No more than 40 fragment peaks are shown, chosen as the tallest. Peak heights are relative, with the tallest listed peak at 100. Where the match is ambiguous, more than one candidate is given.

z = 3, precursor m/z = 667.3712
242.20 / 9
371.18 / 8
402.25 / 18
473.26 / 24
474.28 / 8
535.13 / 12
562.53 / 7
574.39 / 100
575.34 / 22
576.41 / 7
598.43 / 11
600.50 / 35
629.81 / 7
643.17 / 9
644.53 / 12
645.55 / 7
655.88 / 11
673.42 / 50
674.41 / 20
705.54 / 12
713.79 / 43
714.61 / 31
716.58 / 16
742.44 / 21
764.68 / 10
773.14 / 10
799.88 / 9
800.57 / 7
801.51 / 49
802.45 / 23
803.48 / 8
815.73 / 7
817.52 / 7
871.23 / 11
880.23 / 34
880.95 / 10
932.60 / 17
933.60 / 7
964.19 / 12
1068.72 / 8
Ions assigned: y3 at 402.25, y4 at 473.26, y5 at 574.39, y6 at 673.42, y7 at 801.51, y8 at 932.60, y11(2+) at 644.53, y14(2+) at 815.73, y15(2+) at 880.23, y16(3+) at 629.81, b2 at 242.20, b3 at 371.18, b5 at 598.43, b9 at 1068.72, b9(2+) at 535.13, b10(2+) at 600.50, b12(2+) at 713.79, b13(2+) at 764.68, b14(2+) at 799.88, y15-18(2+) at 871.23, y4 iso1 at 474.28, y5 iso1 at 575.34, y6 iso1 at 674.41, y7 iso1 at 802.45, y8 iso1 at 933.60
Suggested sequence: IKENLDKNLMQVTALNR
P(correct): 0.99
Lower-ranked matches: none in contention
PTMs: none
Chemical formula: C85H150N26O27S
Monoisotopic mass: 1999.0884 Da
Intensity explained: 76%
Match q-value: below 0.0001
Protein match: Fumarate hydratase class II (fumC, U1FE75)
Observed mass: 1999.092 Da

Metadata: This one is from Cutibacterium granulosum DSM 20700. The digesting enzyme was trypsin. MS/MS on Orbitrap Fusion Lumos, fragmentation by CID. Fragments were measured at unit resolution, so match them within 0.5 m/z.